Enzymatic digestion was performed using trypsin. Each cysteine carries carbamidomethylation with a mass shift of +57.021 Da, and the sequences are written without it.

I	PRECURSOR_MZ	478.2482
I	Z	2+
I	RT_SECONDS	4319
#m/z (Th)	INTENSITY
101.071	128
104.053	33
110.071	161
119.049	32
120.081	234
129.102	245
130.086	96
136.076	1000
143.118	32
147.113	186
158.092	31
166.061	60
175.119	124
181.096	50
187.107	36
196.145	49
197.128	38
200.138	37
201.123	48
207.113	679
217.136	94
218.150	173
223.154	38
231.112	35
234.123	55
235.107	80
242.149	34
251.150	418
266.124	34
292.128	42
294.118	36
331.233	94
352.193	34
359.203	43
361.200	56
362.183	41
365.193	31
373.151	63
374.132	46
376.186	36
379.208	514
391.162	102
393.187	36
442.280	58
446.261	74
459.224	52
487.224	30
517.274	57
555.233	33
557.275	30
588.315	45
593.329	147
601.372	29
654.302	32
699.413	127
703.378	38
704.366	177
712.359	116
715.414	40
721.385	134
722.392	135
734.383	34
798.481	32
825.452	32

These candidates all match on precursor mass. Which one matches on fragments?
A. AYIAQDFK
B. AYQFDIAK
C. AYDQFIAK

Option B. Match counts for b and y ions: 4 for A, 8 for B and 6 for C.

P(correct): 99%
Assignments: 136.076 (Imm-Y), 207.113 (a2), 129.102 (y1-H2O), 120.081 (Imm-F), 147.113 (y1), 704.366 (y6-NH3), 218.150 (y2), 593.329 (y5), 721.385 (y6), 101.071 (Imm-Q), 391.162 (internal QFD), 130.086 (y1-NH3), 331.233 (y3), 235.107 (b2), 446.261 (y4), 361.200 (y6 2+), 201.123 (y2-NH3), 292.128 (internal YQ), 703.378 (y6-H2O), 200.138 (y2-H2O), 376.186 (internal FDI), 352.193 (y6-H2O 2+)